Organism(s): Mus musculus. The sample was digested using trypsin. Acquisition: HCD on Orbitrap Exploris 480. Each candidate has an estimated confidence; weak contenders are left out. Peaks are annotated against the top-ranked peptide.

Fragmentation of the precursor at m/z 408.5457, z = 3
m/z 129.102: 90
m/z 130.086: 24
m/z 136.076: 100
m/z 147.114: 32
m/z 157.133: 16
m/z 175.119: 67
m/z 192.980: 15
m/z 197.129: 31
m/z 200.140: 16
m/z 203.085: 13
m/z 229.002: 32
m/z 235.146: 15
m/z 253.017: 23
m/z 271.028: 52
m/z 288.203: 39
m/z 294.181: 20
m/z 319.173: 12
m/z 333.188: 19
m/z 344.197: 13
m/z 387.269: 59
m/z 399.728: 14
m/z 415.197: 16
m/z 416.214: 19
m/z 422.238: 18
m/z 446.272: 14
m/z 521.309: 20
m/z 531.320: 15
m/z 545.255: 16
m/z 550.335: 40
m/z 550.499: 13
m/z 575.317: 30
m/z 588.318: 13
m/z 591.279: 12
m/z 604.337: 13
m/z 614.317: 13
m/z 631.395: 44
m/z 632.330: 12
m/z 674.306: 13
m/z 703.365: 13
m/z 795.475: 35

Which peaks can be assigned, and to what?
175.119 → y(1)+ +R
288.203 → y(2)+ +I
387.269 → y(3)+ +V
550.335 → y(4)+ +Y
200.140 → b(2)+ +KA
416.214 → b(4)+ +SE
545.255 → b(5)+ +E
674.306 → b(6)+ +E
136.076 → Y immonium

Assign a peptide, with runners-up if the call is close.
KASEEEYVIR
Probability correct: 99%

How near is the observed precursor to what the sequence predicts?
Calculated m/z 408.5471 implies an error of -3.3 ppm.